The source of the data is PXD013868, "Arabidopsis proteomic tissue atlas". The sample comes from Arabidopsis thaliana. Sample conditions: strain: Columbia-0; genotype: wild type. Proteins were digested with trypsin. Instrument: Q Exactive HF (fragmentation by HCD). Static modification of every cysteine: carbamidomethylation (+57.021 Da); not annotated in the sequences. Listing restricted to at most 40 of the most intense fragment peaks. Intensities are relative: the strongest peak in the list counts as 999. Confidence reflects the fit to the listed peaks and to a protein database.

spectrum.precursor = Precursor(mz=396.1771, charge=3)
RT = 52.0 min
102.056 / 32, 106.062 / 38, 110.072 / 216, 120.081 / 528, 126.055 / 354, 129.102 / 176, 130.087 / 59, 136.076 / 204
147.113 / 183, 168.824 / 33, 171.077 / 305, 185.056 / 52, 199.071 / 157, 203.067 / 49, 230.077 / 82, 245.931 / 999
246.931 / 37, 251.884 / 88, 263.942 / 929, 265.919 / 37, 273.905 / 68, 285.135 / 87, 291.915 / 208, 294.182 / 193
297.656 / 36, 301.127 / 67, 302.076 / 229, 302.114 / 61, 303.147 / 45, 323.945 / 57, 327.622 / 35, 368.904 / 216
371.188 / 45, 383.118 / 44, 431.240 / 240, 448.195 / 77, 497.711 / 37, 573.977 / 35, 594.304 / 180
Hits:
#1 ESDNFYHFK: near certain
Mods: none
Mass error: +0.3 ppm
Intensity explained: 36%
Fragment assignments:
120.081	immonium F
431.240	y3
110.072	immonium H
136.076	immonium Y
294.182	y2
147.113	y1
594.304	y4
129.102	y1-H2O
199.071	b2-H2O
448.195	internal FYH
130.087	y1-NH3
371.188	y5(2+)
297.656	y4(2+)
102.056	a1